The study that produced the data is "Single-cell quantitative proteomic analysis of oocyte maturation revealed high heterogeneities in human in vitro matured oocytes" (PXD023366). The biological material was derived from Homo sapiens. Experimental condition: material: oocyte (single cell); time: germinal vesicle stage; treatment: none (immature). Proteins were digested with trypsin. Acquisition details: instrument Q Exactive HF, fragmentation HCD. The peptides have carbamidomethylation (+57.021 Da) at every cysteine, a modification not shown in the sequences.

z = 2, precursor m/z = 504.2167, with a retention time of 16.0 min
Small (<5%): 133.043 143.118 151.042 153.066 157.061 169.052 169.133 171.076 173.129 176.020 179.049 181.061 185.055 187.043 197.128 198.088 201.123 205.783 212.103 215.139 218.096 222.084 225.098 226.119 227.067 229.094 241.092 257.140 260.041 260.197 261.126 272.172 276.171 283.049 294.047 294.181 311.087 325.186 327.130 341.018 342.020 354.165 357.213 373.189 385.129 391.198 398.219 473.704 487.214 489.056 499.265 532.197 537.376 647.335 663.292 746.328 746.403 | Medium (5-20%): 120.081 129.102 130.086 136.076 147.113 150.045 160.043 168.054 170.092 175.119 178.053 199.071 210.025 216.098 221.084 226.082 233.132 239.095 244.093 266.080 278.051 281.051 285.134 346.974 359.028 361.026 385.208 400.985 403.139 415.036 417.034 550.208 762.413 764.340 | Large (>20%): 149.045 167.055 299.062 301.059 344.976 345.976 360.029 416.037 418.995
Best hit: NETLFHSC
Estimated confidence: fairly high
Also possible: none
Elemental formula: C42H62N12O15S
Calculated monoisotopic mass: 1006.4178 Da
Mass error: +1.0 ppm
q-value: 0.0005
Organism: Homo sapiens
Measured neutral mass: 1006.419 Da
Order taken from the database: N1-E2
Matched peaks: 179.05: y(1); 266.08: y(2); 403.14: y(3); 550.21: y(4); 663.29: y(5); 764.34: y(6); 244.09: b(2); 385.13: y(3)-18; 532.20: y(4)-18; 746.33: y(6)-18; 226.08: b(2)-18; 227.07: b(2)-17; 327.13: b(3)-18; 216.10: a(2); 120.08: imm. F; 133.04: imm. C(cam)